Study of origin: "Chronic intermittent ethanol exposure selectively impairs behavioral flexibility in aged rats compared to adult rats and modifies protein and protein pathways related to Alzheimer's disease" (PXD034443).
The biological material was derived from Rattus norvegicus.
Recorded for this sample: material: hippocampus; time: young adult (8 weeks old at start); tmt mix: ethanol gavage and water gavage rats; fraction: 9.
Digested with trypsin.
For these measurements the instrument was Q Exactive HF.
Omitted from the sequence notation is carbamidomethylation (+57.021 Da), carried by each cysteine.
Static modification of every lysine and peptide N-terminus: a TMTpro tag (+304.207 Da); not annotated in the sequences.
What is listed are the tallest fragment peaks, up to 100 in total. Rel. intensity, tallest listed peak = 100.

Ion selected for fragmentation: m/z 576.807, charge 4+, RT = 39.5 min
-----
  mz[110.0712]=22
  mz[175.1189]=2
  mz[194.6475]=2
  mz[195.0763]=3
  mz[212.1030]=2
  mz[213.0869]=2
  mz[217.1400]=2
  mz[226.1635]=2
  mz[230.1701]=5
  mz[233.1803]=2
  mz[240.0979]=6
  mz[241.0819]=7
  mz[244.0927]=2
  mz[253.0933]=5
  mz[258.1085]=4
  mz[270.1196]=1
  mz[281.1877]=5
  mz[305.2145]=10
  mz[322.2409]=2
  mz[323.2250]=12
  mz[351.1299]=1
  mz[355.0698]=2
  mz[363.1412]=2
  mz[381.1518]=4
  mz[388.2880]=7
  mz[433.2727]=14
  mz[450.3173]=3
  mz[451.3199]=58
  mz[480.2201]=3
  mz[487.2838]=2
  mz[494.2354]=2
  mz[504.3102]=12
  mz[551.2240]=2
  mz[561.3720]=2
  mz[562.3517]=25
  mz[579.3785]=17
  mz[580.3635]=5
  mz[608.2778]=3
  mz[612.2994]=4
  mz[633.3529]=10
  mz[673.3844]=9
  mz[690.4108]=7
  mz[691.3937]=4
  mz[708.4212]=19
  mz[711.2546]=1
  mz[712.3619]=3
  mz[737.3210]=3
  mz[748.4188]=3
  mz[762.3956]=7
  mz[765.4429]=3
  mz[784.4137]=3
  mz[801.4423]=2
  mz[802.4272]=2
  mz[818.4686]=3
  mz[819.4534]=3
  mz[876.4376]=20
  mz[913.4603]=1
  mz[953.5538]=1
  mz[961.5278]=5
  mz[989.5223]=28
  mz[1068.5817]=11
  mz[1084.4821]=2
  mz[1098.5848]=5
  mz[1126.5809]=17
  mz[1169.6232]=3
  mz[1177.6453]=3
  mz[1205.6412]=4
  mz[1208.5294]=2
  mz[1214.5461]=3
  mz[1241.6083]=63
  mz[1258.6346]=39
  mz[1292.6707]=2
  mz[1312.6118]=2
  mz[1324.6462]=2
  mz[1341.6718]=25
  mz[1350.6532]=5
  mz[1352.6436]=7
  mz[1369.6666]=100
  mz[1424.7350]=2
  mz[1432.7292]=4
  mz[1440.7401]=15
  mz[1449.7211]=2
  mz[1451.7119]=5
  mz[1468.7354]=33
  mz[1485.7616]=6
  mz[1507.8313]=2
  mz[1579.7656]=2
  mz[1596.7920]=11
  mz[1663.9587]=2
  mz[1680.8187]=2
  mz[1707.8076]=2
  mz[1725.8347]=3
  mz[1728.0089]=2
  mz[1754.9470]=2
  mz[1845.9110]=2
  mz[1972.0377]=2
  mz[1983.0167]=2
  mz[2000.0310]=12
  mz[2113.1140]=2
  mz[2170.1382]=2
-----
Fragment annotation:
y(1)	451.3199
y(1)^2	226.1635
y(2)	579.3785
y(3)	708.4212
b(1)	433.2727
b(2)	504.3102
b(3)	633.3529
b(4)	762.3956
b(5)	876.4376
b(6)	989.5223
b(7)	1126.5809
b(8)	1241.6083
b(9)	1369.6666
b(10)	1468.7354
b(11)	1596.7920
b(12)	1725.8347
y(2)-18	561.3720
y(2)-17	562.3517
y(3)-18	690.4108
y(3)-17	691.3937
y(4)-18	818.4686
y(4)-17	819.4534
b(2)-17	487.2838
b(8)-18^2	612.2994
b(9)-17	1352.6436
b(10)-17	1451.7119
b(11)-17	1579.7656
a(6)	961.5278
a(7)	1098.5848
a(9)	1341.6718
a(10)	1440.7401
internal-QE-18	240.0979
internal-EN	244.0927
internal-HD	253.0933
internal-QE	258.1085
internal-HDQ	381.1518
internal-NLHD	480.2201
internal-ENLH	494.2354
immonium H	110.0712
cleaved tag	305.2145
Proposed peptide: QAEENLHDQVQEQK (99%)
Intensity explained: 72%
Bonds covered: 13 of 13
Taxon: Rattus norvegicus
Order not shown by the fragments: none